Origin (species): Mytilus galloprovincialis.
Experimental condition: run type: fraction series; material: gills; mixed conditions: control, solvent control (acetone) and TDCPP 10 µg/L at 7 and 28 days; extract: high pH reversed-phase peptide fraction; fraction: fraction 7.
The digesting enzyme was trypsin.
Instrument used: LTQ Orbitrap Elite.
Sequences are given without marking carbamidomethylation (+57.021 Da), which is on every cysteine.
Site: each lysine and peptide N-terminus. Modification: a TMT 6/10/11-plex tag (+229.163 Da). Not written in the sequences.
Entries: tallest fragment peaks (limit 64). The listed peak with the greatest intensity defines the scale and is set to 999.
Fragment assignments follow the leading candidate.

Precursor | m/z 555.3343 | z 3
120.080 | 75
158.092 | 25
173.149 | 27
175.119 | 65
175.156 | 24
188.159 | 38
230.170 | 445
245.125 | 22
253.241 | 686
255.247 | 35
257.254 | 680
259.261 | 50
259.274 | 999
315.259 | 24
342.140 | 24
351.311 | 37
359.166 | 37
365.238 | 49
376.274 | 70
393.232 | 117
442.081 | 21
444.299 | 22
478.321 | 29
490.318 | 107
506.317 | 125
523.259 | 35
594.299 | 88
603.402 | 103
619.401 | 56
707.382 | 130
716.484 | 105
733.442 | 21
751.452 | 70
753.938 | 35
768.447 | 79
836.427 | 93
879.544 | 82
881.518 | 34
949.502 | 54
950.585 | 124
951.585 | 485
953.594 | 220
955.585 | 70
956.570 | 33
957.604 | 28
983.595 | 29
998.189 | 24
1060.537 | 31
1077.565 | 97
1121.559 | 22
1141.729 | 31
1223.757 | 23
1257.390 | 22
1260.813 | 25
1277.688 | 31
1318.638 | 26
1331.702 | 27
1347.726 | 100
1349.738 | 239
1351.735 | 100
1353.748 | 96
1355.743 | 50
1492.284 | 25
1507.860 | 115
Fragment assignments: 230.170 = intact tag, 707.382 = y6, 1077.565 = y9, 836.427 = y7, 594.299 = y5, 120.080 = Imm-F, 175.119 = y1, 949.502 = y8, 359.166 = y3-NH3, 523.259 = y4, 1141.729 = b6, 1060.537 = y9-NH3, 957.604 = b4, 158.092 = y1-NH3, 245.125 = y2-NH3
First choice: KQLEIAFNSR
Probability correct: 0.90
Close rivals: n/a
Mass error: -0.7 ppm; Matched intensity: 18%; Bond coverage: 7 of 9; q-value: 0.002; Source protein: Patched 1 (MGAL_10B005736, A0A8B6DY98); Taxon: Mytilus galloprovincialis; Residues the ladder does not order: F7-S9